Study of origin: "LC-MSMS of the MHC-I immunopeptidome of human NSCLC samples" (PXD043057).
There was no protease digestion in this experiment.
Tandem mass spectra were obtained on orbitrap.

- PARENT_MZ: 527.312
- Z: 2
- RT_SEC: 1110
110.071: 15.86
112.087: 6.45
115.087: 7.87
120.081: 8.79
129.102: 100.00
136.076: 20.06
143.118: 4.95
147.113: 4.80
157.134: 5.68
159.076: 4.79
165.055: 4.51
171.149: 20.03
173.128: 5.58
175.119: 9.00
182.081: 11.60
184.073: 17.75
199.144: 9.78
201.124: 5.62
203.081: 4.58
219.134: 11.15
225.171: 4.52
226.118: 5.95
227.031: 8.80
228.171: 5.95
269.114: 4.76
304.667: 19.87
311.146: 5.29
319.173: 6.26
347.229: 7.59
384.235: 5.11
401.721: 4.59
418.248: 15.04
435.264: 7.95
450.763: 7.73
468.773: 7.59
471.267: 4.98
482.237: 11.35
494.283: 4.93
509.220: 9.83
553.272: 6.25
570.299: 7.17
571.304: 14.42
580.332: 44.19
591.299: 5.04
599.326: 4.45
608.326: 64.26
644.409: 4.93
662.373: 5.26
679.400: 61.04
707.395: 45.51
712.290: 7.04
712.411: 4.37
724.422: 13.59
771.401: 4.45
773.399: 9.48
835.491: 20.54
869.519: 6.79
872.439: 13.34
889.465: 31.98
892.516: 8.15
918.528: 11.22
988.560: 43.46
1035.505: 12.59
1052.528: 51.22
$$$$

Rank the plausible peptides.
NLRSHVKTV
Certainty: almost certain, 99%
Next best: nothing close

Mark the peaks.
219.134 y2, 347.229 y3, 384.235 b3, 471.267 b4, 608.326 b5, 304.667 b5++, 707.395 b6, 835.491 b7, 418.248 b7++, 468.773 b8++, 201.124 y2-H2O, 591.299 b5-NH3, 918.528 b8-H2O, 580.332 a5, 679.400 a6, 494.283 int. LRSH, 110.071 imm H, 112.087 imm R-NH3